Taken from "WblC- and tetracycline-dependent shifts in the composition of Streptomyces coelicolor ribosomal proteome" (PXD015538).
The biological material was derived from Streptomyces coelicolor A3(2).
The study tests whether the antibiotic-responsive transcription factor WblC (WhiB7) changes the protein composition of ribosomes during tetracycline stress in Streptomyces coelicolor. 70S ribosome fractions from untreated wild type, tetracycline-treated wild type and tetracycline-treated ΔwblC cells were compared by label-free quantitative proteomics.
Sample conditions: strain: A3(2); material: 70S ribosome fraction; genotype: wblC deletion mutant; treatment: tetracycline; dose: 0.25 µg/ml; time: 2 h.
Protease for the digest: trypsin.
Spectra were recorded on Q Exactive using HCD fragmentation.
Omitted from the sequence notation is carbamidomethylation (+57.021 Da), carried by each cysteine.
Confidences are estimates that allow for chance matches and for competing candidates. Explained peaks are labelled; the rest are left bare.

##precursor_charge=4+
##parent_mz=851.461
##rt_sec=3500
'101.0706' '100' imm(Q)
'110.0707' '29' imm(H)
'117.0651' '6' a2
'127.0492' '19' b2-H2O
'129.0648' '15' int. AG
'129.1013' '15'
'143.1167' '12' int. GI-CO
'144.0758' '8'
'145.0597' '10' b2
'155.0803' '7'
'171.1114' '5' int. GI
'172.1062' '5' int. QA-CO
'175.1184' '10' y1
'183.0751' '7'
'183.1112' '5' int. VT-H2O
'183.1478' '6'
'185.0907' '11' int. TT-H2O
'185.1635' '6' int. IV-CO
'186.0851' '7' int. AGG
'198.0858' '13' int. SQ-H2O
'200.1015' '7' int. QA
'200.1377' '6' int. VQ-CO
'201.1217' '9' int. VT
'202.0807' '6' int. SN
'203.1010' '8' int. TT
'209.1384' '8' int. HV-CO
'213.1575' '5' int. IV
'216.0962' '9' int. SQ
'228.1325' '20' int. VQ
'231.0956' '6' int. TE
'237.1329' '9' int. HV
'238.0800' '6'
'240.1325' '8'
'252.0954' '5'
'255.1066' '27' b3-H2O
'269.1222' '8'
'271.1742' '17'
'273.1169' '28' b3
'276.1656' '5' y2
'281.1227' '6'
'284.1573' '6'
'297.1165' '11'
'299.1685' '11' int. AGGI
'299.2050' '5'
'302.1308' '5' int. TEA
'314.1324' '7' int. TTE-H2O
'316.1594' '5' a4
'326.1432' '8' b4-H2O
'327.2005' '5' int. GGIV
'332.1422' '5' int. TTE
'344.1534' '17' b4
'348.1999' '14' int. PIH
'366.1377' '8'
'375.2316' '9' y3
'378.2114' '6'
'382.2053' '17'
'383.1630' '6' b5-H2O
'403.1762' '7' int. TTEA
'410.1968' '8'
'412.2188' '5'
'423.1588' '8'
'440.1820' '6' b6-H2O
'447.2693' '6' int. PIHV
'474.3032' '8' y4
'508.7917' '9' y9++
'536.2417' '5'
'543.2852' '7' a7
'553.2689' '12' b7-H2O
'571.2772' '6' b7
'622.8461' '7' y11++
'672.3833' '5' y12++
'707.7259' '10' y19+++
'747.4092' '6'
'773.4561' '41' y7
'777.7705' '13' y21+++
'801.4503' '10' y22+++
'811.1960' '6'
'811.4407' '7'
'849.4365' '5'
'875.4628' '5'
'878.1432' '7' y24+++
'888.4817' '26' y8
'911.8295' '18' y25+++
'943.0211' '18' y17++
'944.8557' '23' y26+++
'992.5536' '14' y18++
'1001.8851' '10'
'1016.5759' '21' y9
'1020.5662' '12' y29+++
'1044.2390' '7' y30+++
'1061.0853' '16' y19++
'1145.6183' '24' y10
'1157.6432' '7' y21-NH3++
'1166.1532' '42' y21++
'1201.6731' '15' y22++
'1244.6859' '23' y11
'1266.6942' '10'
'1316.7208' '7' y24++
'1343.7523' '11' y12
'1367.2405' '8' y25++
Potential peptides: {"GSQAGGIVTTEAPIHVSNVQLVVEKDGNKVVTR": "99%"}
Molecular formula: C146H248N44O49 | Theoretical neutral mass: 3401.8267 Da | Bond coverage: 21 of 32 | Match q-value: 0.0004 | Protein match: Large ribosomal subunit protein uL24 (rplX, Q9L0C9) | Location: 53-85 | Organism: Streptomyces coelicolor | Order not shown by the fragments: G1-S2, G5-I7, T10-E11, P13-I14, S17-L21, G27-K29